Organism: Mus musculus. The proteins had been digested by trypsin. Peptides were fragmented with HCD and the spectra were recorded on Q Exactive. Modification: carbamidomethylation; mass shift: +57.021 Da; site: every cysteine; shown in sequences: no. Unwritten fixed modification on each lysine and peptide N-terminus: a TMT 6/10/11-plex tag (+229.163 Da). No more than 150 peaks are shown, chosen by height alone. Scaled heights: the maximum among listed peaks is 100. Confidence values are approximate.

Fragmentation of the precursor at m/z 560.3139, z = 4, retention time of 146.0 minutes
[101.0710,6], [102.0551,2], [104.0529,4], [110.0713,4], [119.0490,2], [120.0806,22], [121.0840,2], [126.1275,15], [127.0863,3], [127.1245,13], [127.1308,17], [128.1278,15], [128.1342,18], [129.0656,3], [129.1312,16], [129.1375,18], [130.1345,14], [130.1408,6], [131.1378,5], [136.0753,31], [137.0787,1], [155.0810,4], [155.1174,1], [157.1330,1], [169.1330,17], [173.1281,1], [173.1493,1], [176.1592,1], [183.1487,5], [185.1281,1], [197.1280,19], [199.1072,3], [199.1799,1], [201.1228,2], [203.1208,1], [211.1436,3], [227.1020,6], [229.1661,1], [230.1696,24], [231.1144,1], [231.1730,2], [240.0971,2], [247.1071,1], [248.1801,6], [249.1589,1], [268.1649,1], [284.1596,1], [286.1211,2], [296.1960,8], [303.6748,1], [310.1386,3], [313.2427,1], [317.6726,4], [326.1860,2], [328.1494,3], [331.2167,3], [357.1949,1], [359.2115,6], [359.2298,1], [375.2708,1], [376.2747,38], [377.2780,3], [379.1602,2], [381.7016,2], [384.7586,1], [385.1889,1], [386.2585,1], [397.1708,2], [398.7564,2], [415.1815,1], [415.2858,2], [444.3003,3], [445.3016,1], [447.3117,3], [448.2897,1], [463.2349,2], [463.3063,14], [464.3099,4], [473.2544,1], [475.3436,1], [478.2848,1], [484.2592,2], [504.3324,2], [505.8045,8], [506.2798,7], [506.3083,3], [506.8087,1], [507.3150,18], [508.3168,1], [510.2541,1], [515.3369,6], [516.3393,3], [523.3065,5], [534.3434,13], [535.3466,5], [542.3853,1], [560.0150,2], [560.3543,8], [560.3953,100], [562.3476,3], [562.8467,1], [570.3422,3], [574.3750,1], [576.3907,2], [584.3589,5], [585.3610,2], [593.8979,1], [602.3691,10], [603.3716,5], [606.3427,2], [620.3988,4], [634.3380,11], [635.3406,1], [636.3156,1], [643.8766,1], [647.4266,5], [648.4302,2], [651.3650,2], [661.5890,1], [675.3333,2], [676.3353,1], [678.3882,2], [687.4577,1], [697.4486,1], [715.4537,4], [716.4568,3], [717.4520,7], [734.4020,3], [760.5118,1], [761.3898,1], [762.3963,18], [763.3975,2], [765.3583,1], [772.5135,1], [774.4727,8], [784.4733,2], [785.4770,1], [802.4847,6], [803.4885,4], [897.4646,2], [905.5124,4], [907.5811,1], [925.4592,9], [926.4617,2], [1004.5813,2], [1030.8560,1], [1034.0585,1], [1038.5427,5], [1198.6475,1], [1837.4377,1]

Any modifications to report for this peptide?
Modifications to report: none.

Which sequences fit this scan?
  EFQQYLPVVMGPLMK: high

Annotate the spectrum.
y1+ +K: 376.2747
y2+ +M: 507.3150
y3+ +L: 620.3988
y4+ +P: 717.4520
y4++: 359.2298
y5+ +G: 774.4727
y6+ +M: 905.5124
y7+ +V: 1004.5813
b1+ +E: 359.2115
b2+ +F: 506.2798
b3+ +Q: 634.3380
b4+ +Q: 762.3963
b5+ +Y: 925.4592
b6+ +L: 1038.5427
a1+: 331.2167
a2+: 478.2848
a3+: 606.3427
a4+: 734.4020
a5+: 897.4646
internal GP-CO: 127.0863
internal GP: 155.0810
internal PV-CO: 169.1330
internal LP-CO: 183.1487
internal PV: 197.1280
internal VM-CO: 203.1208
internal LP: 211.1436
internal VM: 231.1144
internal GPL: 268.1649
internal MGP: 286.1211
internal PVV: 296.1960
internal VMGP: 385.1889
internal PVVMG: 484.2592
immonium Q: 101.0710
immonium E: 102.0551
immonium M: 104.0529
immonium F: 120.0806
immonium Y: 136.0753
cleaved tag: 230.1696
reporter ion: 126.1275
reporter ion: 127.1245
reporter ion: 127.1308
reporter ion: 128.1278
reporter ion: 128.1342
reporter ion: 129.1312
reporter ion: 129.1375
reporter ion: 130.1345
reporter ion: 130.1408
reporter ion: 131.1378
immonium F iso1: 121.0840
immonium Y iso1: 137.0787
cleaved tag iso1: 231.1730
y1+ iso1: 377.2780
y2+ iso1: 508.3168
b3+ iso1: 635.3406
b4+ iso1: 763.3975
b5+ iso1: 926.4617